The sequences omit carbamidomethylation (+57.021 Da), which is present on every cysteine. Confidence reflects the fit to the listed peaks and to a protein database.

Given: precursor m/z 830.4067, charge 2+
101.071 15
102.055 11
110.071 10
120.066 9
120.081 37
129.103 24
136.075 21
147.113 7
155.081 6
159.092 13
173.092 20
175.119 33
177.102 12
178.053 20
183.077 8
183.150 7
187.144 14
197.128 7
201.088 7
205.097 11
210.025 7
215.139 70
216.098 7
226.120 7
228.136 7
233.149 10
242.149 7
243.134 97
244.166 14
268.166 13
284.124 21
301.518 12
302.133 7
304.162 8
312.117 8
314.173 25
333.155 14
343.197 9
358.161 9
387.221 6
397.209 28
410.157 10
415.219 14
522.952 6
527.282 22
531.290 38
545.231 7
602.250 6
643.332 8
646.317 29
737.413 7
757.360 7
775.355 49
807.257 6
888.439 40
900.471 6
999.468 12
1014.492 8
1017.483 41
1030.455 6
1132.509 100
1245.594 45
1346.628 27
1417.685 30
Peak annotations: 102.06 [imm(E)], 155.08 [internal-AT-H2O], 173.09 [internal-AT], 175.12 [y1+], 183.08 [internal-EA-H2O], 201.09 [internal-EA], 215.14 [a2+], 228.14 [internal-NL], 243.13 [b2+], 284.12 [internal-EAT-H2O], 302.13 [internal-EAT], 304.16 [y2+], 314.17 [b3+], 358.16 [internal-LDE], 387.22 [a4+], 397.21 [b4-H2O+], 415.22 [b4+], 531.29 [y4+], 643.33 [b6+], 646.32 [y5+], 757.36 [y6-H2O+], 775.36 [y6+], 888.44 [y7+], 999.47 [y8-H2O+], 1014.49 [b9+], 1017.48 [y8+], 1132.51 [y9+], 1245.59 [y10+], 1346.63 [y11+], 1417.69 [y12+]
Candidate: LEATLDELEDNLER
Certainty: almost certain, 99%
Mods: none
Elemental formula: C69H114N18O29
Calculated mass: 1658.7999 Da
Precursor mass error: -0.6 ppm
Explained intensity: 68%
Measured neutral mass: 1658.799 Da
Order not fixed by the main ion series: L1-E2, N11-L12

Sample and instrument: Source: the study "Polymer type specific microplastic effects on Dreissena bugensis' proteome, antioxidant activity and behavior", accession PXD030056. Sample origin: Dreissena rostriformis bugensis. The sample: material: digestive gland. The peptides result from digestion with trypsin. Instrument for these spectra: Q Exactive HF-X.